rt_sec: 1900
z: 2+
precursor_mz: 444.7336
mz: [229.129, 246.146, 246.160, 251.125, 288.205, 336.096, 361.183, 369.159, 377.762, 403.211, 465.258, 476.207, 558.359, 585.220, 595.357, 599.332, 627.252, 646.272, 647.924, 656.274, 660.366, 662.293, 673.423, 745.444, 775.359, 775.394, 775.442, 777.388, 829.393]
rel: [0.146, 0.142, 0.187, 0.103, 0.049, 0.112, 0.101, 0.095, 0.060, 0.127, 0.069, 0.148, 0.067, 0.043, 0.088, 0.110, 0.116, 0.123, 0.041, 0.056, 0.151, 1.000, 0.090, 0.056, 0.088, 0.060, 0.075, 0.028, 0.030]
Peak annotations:
246.160 y2
361.183 y3
476.207 y4
662.293 y5
775.359 y6
229.129 y2-NH3
Match: LLWDDAR
Reliability: 0.99
Competing matches: none
Modified residues: none
Calculated monoisotopic mass: 887.4501 Da
Mass error: +2.8 ppm
Share of listed intensity explained: 47%
Bonds covered: 5 of 6
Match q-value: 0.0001
Species: Brucella abortus
Measured neutral mass: 887.453 Da

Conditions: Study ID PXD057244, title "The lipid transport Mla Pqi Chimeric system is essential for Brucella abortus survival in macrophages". The biological source of the sample is Brucella abortus. Recorded for this sample: material: cell lysate; extract: Strep-tag affinity pull-down of MpcA (MagStrep XT beads). Peptides were produced with trypsin as the protease. Mass spectrometer: timsTOF Pro.